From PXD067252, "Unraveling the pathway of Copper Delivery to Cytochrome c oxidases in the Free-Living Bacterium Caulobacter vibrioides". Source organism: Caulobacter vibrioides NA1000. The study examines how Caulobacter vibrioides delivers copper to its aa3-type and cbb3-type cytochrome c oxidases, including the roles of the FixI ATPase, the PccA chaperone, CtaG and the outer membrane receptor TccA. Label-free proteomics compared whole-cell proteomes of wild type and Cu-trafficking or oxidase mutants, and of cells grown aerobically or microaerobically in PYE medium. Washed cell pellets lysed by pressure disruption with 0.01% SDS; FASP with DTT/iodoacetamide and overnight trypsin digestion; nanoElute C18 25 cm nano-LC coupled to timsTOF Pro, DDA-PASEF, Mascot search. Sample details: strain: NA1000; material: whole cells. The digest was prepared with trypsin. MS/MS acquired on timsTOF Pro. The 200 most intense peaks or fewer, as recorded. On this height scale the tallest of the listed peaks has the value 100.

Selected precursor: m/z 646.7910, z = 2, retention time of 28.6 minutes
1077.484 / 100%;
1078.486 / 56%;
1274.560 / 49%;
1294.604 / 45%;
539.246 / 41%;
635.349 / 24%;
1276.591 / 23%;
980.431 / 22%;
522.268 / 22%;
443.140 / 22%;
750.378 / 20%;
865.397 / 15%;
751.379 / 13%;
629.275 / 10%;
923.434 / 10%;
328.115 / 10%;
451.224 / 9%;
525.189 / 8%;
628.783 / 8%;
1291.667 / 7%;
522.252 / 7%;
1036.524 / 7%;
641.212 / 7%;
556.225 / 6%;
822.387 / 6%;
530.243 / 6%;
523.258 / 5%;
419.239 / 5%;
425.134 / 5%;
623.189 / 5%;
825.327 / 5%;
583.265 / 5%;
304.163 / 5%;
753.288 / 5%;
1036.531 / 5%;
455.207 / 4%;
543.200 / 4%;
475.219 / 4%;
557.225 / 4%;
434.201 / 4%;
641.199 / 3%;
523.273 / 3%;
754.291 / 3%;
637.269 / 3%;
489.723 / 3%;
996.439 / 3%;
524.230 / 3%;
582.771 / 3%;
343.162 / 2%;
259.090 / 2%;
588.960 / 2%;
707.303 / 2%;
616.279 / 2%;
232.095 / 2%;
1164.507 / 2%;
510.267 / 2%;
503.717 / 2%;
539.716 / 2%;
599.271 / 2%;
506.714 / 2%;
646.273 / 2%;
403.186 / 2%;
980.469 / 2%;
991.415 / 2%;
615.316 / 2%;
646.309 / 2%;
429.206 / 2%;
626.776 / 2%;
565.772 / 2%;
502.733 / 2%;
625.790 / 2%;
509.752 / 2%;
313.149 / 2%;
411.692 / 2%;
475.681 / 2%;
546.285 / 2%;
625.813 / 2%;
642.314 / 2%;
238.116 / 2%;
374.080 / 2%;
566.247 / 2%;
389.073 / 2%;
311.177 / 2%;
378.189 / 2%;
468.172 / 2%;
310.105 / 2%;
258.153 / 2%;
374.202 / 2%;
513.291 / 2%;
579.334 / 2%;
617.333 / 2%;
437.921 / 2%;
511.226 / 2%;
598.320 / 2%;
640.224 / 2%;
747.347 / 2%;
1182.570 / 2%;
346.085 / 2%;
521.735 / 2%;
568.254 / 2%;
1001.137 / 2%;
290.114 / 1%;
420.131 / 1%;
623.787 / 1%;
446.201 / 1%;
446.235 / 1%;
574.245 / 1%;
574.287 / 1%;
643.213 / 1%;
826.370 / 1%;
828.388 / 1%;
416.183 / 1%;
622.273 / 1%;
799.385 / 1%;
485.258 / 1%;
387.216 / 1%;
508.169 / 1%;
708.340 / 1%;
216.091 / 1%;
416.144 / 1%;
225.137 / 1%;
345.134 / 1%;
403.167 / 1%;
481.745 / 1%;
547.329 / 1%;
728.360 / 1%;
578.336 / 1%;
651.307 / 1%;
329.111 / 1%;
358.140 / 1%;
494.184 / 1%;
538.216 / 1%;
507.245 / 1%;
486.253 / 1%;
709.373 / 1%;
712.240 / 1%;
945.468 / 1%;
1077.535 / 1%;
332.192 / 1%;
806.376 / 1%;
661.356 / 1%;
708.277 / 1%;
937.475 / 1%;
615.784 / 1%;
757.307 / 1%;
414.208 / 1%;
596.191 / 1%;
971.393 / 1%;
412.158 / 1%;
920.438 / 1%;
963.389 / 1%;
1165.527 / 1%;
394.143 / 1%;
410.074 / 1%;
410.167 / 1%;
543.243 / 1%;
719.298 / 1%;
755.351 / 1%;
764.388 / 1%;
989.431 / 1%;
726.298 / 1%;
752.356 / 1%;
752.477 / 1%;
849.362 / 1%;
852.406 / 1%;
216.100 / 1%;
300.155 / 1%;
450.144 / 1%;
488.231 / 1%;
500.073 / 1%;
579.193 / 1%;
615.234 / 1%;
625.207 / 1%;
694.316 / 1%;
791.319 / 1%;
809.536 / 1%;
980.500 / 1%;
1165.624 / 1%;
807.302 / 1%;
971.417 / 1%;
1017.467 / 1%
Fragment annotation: 304.163 [y2], 451.224 [y3], 522.268 [y4], 635.349 [y5], 750.378 [y6], 865.397 [y7], 980.431 [y8], 1077.484 [y9], 539.246 [y9++], 1164.507 [y10], 582.771 [y10++], 216.100 [b2], 313.149 [b3], 543.200 [b5], 989.431 [b9], 434.201 [y3-NH3], 617.333 [y5-H2O], 963.389 [y8-NH3], 530.243 [y9-H2O++], 574.245 [y10-NH3++], 410.167 [b4-H2O], 525.189 [b5-H2O], 640.224 [b6-H2O], 641.199 [b6-NH3], 825.327 [b8-NH3], 971.417 [b9-H2O], 300.155 [int(DLA)], 328.115 [int(PDD)], 443.140 [int(PDDD)], 556.225 [int(PDDDL)], 523.273 [y4 M+1], 557.225 [int(PDDDL) M+1], 751.379 [y6 M+1], 1078.486 [y9 M+1]
Sequence: QSPDDDLAFER 99%
Modified residues: none
Mass error: -0.5 ppm
Explained intensity: 50%
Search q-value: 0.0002
Protein match: DNA 3'-5' helicase (uvrD, A0A0H3C7U0)
Protein positions: 435-445
Organism: Caulobacter vibrioides